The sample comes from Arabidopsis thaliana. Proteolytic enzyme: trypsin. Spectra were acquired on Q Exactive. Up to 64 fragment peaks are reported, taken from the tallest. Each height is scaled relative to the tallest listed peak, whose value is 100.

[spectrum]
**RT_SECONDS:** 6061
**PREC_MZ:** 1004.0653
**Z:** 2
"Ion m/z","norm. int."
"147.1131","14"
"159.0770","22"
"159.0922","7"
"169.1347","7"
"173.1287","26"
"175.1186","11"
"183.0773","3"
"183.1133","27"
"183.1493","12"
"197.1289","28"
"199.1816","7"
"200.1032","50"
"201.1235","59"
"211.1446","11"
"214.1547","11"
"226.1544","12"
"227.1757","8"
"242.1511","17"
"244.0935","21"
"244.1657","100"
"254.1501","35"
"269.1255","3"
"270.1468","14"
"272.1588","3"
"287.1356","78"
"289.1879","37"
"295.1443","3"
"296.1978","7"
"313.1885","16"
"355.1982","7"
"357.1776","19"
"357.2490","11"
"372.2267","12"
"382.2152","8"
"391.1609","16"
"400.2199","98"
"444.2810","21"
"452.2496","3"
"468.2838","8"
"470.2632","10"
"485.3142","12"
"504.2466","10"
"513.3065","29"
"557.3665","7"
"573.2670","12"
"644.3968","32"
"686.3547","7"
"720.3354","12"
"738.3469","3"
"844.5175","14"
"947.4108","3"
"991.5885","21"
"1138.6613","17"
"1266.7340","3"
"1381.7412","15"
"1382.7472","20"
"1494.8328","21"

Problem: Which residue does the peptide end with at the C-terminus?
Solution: Lysine, written K.

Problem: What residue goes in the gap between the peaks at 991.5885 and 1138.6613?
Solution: The peaks are 147.0728 apart, matching phenylalanine (F) with residue mass 147.0684.

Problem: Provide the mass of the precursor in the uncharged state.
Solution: Computed: 2006.116 Da. Method: (m/z − 1.00728) × 2.

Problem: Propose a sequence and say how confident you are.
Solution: ISAQILDQFFSISLSLPK
Probability: 0.99

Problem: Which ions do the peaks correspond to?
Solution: 147.11 = y1; 159.08 = internal SA; 173.13 = a2; 183.11 = b2-H2O; 183.15 = internal LP-CO; 199.18 = internal IL-CO; 200.10 = internal AQ; 201.12 = b2; 211.14 = internal LP; 214.15 = internal QI-CO; 226.15 = y2-H2O; 227.18 = internal IL; 242.15 = internal QI; 244.09 = internal DQ; 244.17 = y2; 254.15 = b3-H2O; 269.13 = internal SAQ-H2O; 272.16 = b3; 287.14 = internal SAQ; 295.14 = internal FF; 313.19 = internal AQI; 357.18 = internal LDQ; 357.25 = y3; 372.23 = a4; 382.22 = b4-H2O; 391.16 = internal DQF; 400.22 = b4; 444.28 = y4; 470.26 = internal QILD; 504.25 = internal LDQF; 513.31 = b5; 557.37 = y5; 644.40 = y6; 844.52 = y8; 991.59 = y9; 1138.66 = y10; 1266.73 = y11; 1381.74 = y12; 1382.75 = y12 isotope; 1494.83 = y13

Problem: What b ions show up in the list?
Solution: b2, b3, b4 and b5.